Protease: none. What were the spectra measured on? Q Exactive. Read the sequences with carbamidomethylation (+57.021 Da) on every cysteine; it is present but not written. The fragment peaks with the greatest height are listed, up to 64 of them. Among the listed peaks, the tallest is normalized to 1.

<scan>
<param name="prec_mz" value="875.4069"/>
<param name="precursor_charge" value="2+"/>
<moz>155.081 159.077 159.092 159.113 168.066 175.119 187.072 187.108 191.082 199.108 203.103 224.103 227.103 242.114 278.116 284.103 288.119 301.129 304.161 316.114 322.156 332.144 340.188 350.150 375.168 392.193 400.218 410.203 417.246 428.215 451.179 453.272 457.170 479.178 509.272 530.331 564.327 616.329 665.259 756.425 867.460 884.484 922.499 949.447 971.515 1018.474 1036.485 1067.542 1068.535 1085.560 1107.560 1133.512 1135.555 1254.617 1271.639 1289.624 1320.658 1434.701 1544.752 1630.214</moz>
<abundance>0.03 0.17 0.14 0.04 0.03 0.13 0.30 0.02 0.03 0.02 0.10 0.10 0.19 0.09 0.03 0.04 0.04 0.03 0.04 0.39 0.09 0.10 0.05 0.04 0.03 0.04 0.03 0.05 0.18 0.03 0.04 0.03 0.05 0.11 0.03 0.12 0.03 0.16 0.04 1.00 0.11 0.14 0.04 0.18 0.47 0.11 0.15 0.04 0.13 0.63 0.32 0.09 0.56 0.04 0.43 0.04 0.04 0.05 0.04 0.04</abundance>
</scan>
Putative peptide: DAEYWNSQPEILER
Reliability: 99%
Other possibilities: none
Modified residues: none
Backbone bonds with an ion: 11 of 13
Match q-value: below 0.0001
Stretches of unproven order: D1-A2, P9-E10
Labelled peaks:
159.08: a2
159.09: imm W
175.12: y1
187.07: b2
199.11: internal PE-28
227.10: internal PE
288.12: a3
301.13: internal WN
304.16: y2
316.11: b3
322.16: internal YW-28
340.19: internal PEI
350.15: internal YW
400.22: y3-17
417.25: y3
451.18: a4
453.27: internal PEIL
479.18: b4
530.33: y4
665.26: b5
756.43: y6
867.46: y7-17
884.48: y7
971.52: y8
1067.54: y9-18
1068.54: y9-17
1085.56: y9
1254.62: y10-17
1271.64: y10
1434.70: y11